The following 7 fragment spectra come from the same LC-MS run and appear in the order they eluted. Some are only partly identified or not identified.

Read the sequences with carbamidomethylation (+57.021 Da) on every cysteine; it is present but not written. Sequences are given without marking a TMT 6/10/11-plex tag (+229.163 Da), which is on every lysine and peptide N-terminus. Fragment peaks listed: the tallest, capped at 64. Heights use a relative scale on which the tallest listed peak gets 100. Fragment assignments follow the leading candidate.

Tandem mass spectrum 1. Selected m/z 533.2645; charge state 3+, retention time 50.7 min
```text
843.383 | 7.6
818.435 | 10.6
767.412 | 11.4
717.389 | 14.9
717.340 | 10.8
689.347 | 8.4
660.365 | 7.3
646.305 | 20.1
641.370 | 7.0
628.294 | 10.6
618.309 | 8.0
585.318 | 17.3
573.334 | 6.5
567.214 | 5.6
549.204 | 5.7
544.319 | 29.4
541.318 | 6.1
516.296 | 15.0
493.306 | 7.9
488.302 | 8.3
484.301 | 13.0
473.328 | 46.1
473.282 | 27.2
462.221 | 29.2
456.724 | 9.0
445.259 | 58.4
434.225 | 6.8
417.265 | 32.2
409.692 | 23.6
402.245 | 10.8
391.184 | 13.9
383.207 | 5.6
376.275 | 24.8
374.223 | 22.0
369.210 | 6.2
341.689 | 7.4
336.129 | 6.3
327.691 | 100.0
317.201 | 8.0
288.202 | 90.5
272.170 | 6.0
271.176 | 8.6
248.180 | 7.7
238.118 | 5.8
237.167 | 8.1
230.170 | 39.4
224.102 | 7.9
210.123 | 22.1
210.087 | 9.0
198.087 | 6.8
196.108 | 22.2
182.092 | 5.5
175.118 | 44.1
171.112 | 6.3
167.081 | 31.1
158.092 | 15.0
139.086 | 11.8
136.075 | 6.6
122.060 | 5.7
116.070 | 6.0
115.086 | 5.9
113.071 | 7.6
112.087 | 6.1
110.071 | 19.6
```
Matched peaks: y2+ = 288.202; b3+ = 445.259; y1+ = 175.118; whole tag = 230.170; a3+ = 417.265; b2+ = 374.223; b5-H3PO4+ = 585.318; b4+ = 516.296; y1-NH3+ = 158.092; y7+ = 717.389; y8+ = 818.435; y2-NH3+ = 271.176; a4+ = 488.302; b1+ = 317.201; y6+ = 660.365; y5+ = 573.334; Imm-R-NH3 = 112.087
Leading candidate: SGAAS(ph)PTGSAVDIR
Estimated probability: 99%
Intensity explained: 38%; Protein match: Neuroblast differentiation-associated protein AHNAK (AHNAK, Q09666); Protein positions: 212-225; Taxon: Homo sapiens

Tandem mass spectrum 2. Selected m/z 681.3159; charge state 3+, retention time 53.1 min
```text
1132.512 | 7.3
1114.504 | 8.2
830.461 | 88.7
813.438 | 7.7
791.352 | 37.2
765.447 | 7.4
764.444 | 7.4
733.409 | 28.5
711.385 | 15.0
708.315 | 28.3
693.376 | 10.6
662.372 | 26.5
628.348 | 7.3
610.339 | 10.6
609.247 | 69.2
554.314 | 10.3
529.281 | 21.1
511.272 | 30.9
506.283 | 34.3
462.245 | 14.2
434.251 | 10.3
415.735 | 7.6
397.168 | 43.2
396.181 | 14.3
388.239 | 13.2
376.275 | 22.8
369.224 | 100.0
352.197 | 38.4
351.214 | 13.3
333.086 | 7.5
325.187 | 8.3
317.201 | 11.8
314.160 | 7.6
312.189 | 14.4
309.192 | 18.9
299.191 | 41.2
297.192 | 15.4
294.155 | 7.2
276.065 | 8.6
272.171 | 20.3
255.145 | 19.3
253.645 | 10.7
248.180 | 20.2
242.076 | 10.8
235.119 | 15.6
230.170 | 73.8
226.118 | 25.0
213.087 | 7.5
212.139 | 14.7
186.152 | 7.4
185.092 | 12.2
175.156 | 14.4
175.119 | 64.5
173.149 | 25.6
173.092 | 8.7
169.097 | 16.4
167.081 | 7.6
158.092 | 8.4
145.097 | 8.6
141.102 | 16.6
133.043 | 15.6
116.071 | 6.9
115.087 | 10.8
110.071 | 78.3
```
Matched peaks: y3+ = 369.224; y8+ = 830.461; Imm-H = 110.071; whole tag = 230.170; b3+ = 609.247; y1+ = 175.119; b1+ = 397.168; y3-NH3+ = 352.197; b5-H2O+ = 791.352; y4+ = 506.283; b3-H3PO4+ = 511.272; y7+ = 733.409; b4+ = 708.315; y6+ = 662.372; PAG internal = 226.118; y2+ = 272.171; y2-NH3+ = 255.145; PA-CO internal = 141.102; PA internal = 169.097; Imm-C(cam) = 133.043; HP internal = 235.119; b5-H3PO4+ = 711.385; PAGVH internal = 462.245; y3-H2O+ = 351.214; PD-CO internal = 185.092; y4++ = 253.645; b4-H3PO4+ = 610.339; TA internal = 173.092; TA-CO internal = 145.097; CD internal = 276.065; y1-NH3+ = 158.092; PAGV internal = 325.187; b9-H3PO4+ = 1114.504; y8-NH3+ = 813.438; y8++ = 415.735; PD internal = 213.087; GCD internal = 333.086; GVH internal = 294.155
Leading candidate: S(ph)PDVTAGCDPAGVHPPR
Estimated probability: 99%
Intensity explained: 74%; Protein match: RNA cytosine C(5)-methyltransferase NSUN2 (NSUN2, Q08J23); Protein positions: 751-767; Taxon: Homo sapiens

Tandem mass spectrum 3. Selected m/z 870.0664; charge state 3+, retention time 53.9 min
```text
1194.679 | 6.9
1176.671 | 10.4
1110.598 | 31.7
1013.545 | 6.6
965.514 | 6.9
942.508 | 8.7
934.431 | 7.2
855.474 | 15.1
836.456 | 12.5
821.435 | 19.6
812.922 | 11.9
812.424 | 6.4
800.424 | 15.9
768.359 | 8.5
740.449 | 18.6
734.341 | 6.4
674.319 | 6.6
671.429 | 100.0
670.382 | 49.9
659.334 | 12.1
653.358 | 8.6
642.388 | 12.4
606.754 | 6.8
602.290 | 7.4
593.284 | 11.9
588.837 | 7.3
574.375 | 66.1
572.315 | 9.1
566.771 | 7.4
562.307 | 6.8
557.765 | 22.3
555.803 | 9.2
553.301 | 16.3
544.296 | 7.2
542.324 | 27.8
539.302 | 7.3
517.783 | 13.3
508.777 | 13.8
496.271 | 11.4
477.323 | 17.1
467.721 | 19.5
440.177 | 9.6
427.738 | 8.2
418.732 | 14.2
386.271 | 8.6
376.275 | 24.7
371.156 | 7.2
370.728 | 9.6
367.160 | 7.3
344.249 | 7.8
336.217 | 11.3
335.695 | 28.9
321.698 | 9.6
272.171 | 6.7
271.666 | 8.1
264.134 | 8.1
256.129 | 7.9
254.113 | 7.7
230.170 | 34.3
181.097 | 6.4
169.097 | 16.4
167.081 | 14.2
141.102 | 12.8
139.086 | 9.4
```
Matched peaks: y4+ = 671.429; y3+ = 574.375; b4-H3PO4+ = 670.382; whole tag = 230.170; y9-H3PO4+ = 1110.598; b4-H3PO4++ = 335.695; b3-H3PO4+ = 542.324; y1+ = 376.275; b6-H3PO4++ = 467.721; y5-H3PO4+ = 740.449; y2+ = 477.323; PA internal = 169.097; y6-H3PO4+ = 855.474; PA-CO internal = 141.102; y4++ = 336.217; y5-H3PO4++ = 370.728; y9-H3PO4++ = 555.803; y7-H3PO4+ = 942.508; b1+ = 386.271; b4+ = 768.359; b3-H3PO4++ = 271.666; PAS internal = 256.129; b9-H3PO4++ = 602.290; b8-H3PO4++ = 566.771; PASD internal = 371.156; b6-H3PO4+ = 934.431; b8-H2O++ = 606.754; y8-H3PO4+ = 1013.545
Leading candidate: RSS(ph)QPS(ph)PTAVPASDS(ph)PPTK
Estimated probability: 55%
Runners-up: RS(ph)SQPS(ph)PTAVPASDS(ph)PPTK - 35%
Same sequence; the site is what is uncertain.
Protein match: MAP7 domain-containing protein 1 (MAP7D1, Q3KQU3); Protein positions: 111-129; Taxon: Homo sapiens

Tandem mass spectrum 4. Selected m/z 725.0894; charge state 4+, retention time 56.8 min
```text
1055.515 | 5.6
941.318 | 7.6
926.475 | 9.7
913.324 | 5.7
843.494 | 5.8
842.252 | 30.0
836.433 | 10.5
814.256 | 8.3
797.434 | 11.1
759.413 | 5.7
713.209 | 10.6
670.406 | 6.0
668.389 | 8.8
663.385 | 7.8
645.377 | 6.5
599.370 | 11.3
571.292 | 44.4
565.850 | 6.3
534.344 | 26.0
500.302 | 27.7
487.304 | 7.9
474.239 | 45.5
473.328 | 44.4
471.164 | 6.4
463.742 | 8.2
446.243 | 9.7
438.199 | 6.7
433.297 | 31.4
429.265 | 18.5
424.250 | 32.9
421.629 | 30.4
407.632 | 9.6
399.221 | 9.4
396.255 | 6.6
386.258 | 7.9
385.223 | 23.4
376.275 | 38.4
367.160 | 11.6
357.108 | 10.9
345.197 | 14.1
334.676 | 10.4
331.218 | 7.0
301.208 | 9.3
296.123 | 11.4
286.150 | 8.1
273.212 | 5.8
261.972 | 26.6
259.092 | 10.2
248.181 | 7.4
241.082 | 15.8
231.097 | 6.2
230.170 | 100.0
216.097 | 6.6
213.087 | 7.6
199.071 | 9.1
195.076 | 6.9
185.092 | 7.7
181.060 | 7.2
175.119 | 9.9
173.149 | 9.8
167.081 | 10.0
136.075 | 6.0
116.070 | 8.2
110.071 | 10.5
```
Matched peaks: whole tag = 230.170; b2+ = 474.239; b3+ = 571.292; b1+ = 345.197; b6+ = 836.433; a2+ = 446.243; y1+ = 116.070; y2-H3PO4+ = 185.092; y4-H3PO4+ = 670.406
Leading candidate: DEPPPASQSTSQDCSQALKQS(ph)P as its M+1 isotope
Estimated probability: 65%
Runners-up: DEPPPAS(ph)QSTSQDCSQALKQSP as its M+1 isotope - 5%
Same sequence; the site is what is uncertain.

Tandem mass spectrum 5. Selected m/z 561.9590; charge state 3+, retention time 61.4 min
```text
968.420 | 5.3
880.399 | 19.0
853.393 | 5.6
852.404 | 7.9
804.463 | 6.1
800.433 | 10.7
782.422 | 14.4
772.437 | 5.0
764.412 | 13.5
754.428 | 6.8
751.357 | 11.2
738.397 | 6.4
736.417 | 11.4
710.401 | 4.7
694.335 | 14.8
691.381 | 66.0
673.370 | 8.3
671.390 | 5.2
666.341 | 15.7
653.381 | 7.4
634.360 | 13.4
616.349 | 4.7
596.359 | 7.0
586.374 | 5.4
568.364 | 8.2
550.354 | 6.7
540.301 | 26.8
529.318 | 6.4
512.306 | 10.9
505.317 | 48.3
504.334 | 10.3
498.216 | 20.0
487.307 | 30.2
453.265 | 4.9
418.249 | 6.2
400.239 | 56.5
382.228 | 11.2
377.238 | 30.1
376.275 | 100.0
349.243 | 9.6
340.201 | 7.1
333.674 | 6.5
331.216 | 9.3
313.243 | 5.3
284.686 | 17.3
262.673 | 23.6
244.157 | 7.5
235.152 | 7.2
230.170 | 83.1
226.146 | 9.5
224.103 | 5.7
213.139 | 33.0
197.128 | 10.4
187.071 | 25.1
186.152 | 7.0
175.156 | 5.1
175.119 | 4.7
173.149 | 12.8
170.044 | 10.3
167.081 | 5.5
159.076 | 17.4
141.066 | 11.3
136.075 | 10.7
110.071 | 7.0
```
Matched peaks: y1+ = 376.275; whole tag = 230.170; y4+ = 691.381; b2-H3PO4+ = 400.239; y2+ = 505.317; y2-H2O+ = 487.307; GE internal = 187.071; b2+ = 498.216; b6+ = 880.399; GE-CO internal = 159.076; a4+ = 666.341; b4+ = 694.335; b6-H3PO4+ = 782.422; y3+ = 634.360; b5+ = 751.357; PV internal = 197.128; b1+ = 331.216; y4-H2O+ = 673.370; a6+ = 852.404; y2-H2O++ = 244.157; b5-H3PO4+ = 653.381; b4-H3PO4+ = 596.359; y5+ = 804.463; y3-H2O+ = 616.349
Leading candidate: TS(ph)PVGEIGEEK
Estimated probability: 98%
Intensity explained: 60%; Protein match: Protein SON (SON, P18583); Protein positions: 1555-1565; Taxon: Homo sapiens

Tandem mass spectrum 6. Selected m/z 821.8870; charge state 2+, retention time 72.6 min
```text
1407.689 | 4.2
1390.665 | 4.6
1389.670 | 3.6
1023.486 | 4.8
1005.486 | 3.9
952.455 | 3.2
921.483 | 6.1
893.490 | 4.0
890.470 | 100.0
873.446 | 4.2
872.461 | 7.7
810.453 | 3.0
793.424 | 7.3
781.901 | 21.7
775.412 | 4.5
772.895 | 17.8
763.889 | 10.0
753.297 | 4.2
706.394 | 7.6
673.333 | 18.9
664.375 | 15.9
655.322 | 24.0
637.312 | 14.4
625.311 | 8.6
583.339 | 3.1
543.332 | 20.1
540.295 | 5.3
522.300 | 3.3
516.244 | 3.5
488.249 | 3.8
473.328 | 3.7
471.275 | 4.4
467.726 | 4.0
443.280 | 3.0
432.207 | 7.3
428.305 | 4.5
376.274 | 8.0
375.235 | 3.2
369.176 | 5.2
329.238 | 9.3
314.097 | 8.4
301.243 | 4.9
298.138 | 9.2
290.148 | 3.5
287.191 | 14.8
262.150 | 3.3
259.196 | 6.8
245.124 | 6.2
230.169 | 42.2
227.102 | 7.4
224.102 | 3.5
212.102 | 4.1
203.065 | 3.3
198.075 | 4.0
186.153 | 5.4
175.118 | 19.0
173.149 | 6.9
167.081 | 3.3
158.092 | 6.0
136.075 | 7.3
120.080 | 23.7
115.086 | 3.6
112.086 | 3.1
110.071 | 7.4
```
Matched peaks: y8+ = 890.470; whole tag = 230.169; b5-H3PO4+ = 655.322; Imm-F = 120.080; y1+ = 175.118; precursor-H3PO4++ = 772.895; y6+ = 664.375; b1+ = 287.191; PEA internal = 298.138; y8-H2O+ = 872.461; PE internal = 227.102; y7+ = 793.424; a1+ = 259.196; y2-NH3+ = 245.124; y1-NH3+ = 158.092; b4-H3PO4+ = 540.295; PEAA internal = 369.176; b9-H3PO4+ = 1023.486; y7-H2O+ = 775.412; b3+ = 471.275; b5+ = 753.297; y8-NH3+ = 873.446; PEAAF internal = 516.244; AAF internal = 290.148; y2+ = 262.150; y4+ = 522.300; y3+ = 375.235; b8-H3PO4+ = 952.455; Imm-R-NH3 = 112.086; a3+ = 443.280
Leading candidate: GPSS(ph)DPEAAFLSR
Estimated probability: 98%
Intensity explained: 61%; Protein match: Serine/threonine-protein kinase WNK1 (WNK1, Q9H4A3); Protein positions: 2009-2021; Taxon: Homo sapiens

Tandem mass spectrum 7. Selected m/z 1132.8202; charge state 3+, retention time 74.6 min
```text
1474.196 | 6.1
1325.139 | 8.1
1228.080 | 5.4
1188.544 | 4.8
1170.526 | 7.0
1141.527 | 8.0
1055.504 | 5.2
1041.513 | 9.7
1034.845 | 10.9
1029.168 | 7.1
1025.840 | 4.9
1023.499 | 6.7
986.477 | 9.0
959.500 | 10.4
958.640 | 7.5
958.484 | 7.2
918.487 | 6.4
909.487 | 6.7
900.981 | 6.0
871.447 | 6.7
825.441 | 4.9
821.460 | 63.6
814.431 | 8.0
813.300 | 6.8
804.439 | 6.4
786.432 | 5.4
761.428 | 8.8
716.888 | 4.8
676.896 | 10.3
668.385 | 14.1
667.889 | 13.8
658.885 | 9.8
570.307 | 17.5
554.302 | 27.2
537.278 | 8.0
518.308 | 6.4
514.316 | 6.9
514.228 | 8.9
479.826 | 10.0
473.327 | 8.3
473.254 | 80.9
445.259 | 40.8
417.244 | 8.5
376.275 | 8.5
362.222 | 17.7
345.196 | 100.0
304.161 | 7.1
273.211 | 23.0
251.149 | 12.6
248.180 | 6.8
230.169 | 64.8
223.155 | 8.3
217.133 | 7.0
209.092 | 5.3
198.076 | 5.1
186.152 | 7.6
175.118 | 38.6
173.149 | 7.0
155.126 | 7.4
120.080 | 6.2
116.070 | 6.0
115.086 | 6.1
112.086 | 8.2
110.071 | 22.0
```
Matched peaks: b1+ = 345.196; b2+ = 473.254; whole tag = 230.169; y7+ = 821.460; a2+ = 445.259; y1+ = 175.118; y4+ = 554.302; Imm-H = 110.071; b3+ = 570.307; y10-H3PO4++ iso1 = 668.385; y10-H3PO4++ = 667.889; IH internal = 251.149; b7+ = 986.477; PPFGD internal = 514.228; y3+ = 417.244; IH-CO internal = 223.155; Imm-R-NH3 = 112.086; b5+ = 814.431; y4-NH3+ = 537.278; y15-H3PO4++ = 958.484; y2+ = 304.161; b9-H3PO4+ = 1170.526; b6+ = 871.447; PGIHL internal = 518.308; y7-NH3+ = 804.439; Imm-F = 120.080; a5+ = 786.432; b8-H3PO4+ = 1055.504; y13-H3PO4++ = 825.441
Leading candidate: DQPPFGDS(ph)DDS(ph)VEADKSS(ph)PGIHLER
Estimated probability: 85%
Runners-up: DQPPFGDS(ph)DDS(ph)VEADKS(ph)SPGIHLER - 15%
Same sequence; the site is what is uncertain.
Intensity explained: 69%; Protein match: Mediator of DNA damage checkpoint protein 1 (MDC1, Q14676); Protein positions: 488-512; Taxon: Homo sapiens

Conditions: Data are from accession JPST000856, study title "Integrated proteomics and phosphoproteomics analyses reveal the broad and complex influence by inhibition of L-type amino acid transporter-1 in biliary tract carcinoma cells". Sample organism: Homo sapiens. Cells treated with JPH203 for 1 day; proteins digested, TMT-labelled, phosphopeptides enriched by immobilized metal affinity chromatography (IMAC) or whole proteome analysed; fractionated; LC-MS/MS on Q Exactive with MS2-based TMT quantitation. Enzyme used for proteolysis: trypsin. Measurements were performed with Q Exactive as the instrument.